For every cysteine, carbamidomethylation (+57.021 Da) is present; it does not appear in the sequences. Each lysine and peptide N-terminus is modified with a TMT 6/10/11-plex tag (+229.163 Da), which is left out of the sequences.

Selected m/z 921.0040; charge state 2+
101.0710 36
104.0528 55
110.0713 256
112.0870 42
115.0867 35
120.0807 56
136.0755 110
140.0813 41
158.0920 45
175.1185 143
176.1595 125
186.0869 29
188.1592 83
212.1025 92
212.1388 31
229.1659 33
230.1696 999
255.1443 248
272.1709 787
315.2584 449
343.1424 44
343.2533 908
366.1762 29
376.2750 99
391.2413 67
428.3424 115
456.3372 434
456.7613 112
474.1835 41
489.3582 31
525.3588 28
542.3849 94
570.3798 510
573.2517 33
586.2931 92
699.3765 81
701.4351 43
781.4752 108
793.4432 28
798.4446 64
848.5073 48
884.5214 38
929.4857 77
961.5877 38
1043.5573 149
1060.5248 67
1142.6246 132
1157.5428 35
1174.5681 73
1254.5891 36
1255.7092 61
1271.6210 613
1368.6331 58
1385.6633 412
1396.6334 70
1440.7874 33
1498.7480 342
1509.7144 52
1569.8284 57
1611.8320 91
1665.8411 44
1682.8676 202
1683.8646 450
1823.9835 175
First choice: LINPNMMVLGQEPR [very high, 99%]
Mods: only the fixed ones
Elemental formula: C77[13C]4H138N21[15N]O22S2
Calculated monoisotopic mass: 1839.9902 Da
Share of listed intensity explained: 76%
Bond coverage: 12 of 13
Taxon: Nematostella vectensis
Precursor neutral mass: 1839.993 Da
Marked peaks: 101.0710 is Imm-Q | 104.0528 is Imm-M | 112.0870 is Imm-R-17 | 158.0920 is y1-17 | 175.1185 is y1 | 186.0869 is internal-GQ | 212.1025 is internal-NP | 230.1696 is cleaved tag | 255.1443 is y2-17 | 272.1709 is y2 | 315.2584 is a1 | 343.1424 is internal-PNM | 343.2533 is b1 | 428.3424 is a2 | 456.3372 is b2 | 474.1835 is internal-PNMM | 542.3849 is a3 | 570.3798 is b3 | 573.2517 is internal-PNMMV | 586.2931 is y5 | 699.3765 is y6 | 781.4752 is b5 | 798.4446 is y7 | 929.4857 is y8 | 1043.5573 is b7 | 1060.5248 is y9 | 1142.6246 is b8 | 1157.5428 is y10-17 | 1174.5681 is y10 | 1254.5891 is y11-17 | 1255.7092 is b9 | 1271.6210 is y11 | 1368.6331 is y12-17 | 1385.6633 is y12 | 1440.7874 is b11 | 1498.7480 is y13 | 1569.8284 is b12

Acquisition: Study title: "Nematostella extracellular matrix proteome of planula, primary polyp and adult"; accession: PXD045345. The analysed material came from Nematostella vectensis. The study defines the extracellular matrix proteome (matrisome) of the sea anemone Nematostella vectensis and how it changes across life stages. Decellularized mesoglea from planula larvae (3 dpf), primary polyps (10 dpf) and adults was analysed in biological triplicates by TMT9plex quantitative proteomics with high pH fractionation. Experimental condition: material: decellularized mesoglea (extracellular matrix). The digestion used trypsin. Mass spectrometer used: Q Exactive.